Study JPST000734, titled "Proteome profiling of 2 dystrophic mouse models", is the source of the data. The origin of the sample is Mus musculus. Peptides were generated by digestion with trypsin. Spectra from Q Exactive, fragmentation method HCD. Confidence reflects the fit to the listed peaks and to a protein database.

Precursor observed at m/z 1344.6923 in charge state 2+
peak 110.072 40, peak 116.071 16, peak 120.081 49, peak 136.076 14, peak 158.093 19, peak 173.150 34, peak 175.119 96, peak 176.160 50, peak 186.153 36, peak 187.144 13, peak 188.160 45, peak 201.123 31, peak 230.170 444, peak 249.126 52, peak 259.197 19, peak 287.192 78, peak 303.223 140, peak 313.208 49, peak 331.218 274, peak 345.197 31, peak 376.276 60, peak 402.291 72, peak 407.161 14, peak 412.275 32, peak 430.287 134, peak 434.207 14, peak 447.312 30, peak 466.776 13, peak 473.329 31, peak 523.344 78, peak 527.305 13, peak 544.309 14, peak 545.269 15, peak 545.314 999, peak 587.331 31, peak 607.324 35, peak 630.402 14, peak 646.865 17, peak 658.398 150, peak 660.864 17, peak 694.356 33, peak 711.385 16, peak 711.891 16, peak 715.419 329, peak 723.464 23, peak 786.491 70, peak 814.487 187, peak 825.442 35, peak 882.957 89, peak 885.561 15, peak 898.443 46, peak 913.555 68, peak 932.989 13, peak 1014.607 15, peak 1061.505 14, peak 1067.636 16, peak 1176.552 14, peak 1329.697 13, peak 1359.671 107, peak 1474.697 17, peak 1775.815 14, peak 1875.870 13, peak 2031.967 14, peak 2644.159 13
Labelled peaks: y1 +R at 175.12, y5 at 607.32, y6 +S at 694.36, y8 +GF at 898.44, y9 +Y at 1061.51, y12 +ALN at 1359.67, y13 +D at 1474.70, y16 +TAE at 1775.82, b1 +(tmt)-T at 331.22, b2 +V at 430.29, b3 +D at 545.31, b4 +I at 658.40, b5 +G at 715.42, b6 +V at 814.49, b7 +V at 913.56, b8 +T at 1014.61, y1-NH3 at 158.09, y3-NH3 at 434.21, b2-H2O at 412.28, b3-H2O at 527.31, b9-H2O at 1067.64, a1 at 303.22, a2 at 402.29, a4 at 630.40, a6 at 786.49, a7 at 885.56, VT internal at 201.12, SGVM(diox) internal at 407.16, imm. F at 120.08, imm. Y at 136.08, cleaved tag at 230.17
Candidate: (tmt)-TVDIGVVTAEDALNYGFSGVM(diox)LR (85%) or other (15%)
Monoisotopic mass: 2687.3679 Da; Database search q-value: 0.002; Source protein: NADH dehydrogenase [ubiquinone] iron-sulfur protein 2, mitochondrial (Ndufs2, Q91WD5); Protein's organism: Mus musculus; Order not shown by the fragments: A9-E10, A12-N14, G16-F17, G19-L22